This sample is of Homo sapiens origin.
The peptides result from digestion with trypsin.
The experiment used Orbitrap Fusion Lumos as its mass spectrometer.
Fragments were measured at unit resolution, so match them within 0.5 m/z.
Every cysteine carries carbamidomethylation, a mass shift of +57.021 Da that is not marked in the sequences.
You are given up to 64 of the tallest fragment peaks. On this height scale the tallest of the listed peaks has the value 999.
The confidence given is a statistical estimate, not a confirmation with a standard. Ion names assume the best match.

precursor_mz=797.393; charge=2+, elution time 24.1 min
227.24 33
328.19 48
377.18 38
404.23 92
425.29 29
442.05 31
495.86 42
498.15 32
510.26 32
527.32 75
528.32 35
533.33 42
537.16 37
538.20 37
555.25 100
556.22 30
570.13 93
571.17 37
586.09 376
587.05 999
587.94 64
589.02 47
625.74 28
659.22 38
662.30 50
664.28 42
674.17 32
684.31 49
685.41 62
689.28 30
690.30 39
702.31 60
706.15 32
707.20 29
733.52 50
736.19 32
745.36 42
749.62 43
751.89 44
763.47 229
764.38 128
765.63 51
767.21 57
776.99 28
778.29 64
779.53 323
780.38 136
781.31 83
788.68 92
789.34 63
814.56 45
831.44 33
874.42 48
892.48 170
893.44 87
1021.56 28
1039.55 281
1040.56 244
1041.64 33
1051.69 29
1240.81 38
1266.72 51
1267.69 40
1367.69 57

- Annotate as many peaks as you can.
  y3 = 404.23 | y4 = 533.33 | y5 = 662.30 | y6 = 763.47 | y7 = 892.48 | y8 = 1039.55 | y10 = 1266.72 | y11 = 1367.69 | b2 = 227.24 | b3 = 328.19 | b4 = 442.05 | b5 = 555.25 | b6 = 702.31 | b7 = 831.44 | y6-H2O = 745.36 | y7-H2O = 874.42 | y8-H2O = 1021.56 | b4-NH3 = 425.29 | b5-H2O = 537.16 | b5-NH3 = 538.20 | b6-NH3 = 685.41 | a5 = 527.32 | parent-H2O^2+ = 788.68 | b5 13C = 556.22 | y6 13C = 764.38 | y7 13C = 893.44 | y10 13C = 1267.69

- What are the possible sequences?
  1. PETNLFETEETRK (prob. 99%)

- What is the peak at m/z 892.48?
  At m/z 892.48: y7, corresponding to the last 7 residues (ETEETRK), charge 1+.

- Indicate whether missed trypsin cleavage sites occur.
  Cleavage was missed after R12, for a total of 1.

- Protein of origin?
  Lysine--tRNA ligase (KARS1, Q15046), residues 409 to 421.

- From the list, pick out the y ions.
  y3, y4, y5, y6, y7, y8, y10 and y11.